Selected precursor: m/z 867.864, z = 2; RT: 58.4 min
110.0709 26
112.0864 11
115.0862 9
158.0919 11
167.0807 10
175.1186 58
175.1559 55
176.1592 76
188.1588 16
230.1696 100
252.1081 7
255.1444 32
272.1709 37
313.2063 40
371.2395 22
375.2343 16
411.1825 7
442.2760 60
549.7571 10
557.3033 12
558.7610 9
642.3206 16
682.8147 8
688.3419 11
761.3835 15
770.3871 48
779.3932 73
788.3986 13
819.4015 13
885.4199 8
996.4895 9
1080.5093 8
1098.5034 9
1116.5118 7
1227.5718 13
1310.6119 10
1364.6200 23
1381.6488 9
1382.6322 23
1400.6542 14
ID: [TMT6plex]-T[Phospho]FGHNT[Phospho]MDAVPR (secure, 99%)
Calculated mass: 1733.7201 Da
Explained intensity: 41%
Bonds covered: 7 of 11
Protein: Solute carrier family 12 member 2 (SLC12A2, P55011)
Position in protein: 212-223
Organism: Homo sapiens
Neutral mass: 1733.713 Da
Residues the ladder does not order: F2-T6
Matched peaks: 110.0709 H immonium, 112.0864 R-NH3 immonium, 158.0919 y1-NH3, 175.1186 y1, 230.1696 whole tag, 255.1444 y2-NH3, 272.1709 y2, 371.2395 y3, 411.1825 b1, 442.2760 y4, 557.3033 y5, 688.3419 y6, 885.4199 y8-H3PO4

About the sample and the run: Organism of origin: Homo sapiens. Experimental condition: material: biliary tract cancer cells; strain: KKU-100; time: 30 min; extract: Fe(III)-IMAC phosphopeptide enrichment. Peptides were produced with trypsin as the protease. Which instrument? Q Exactive.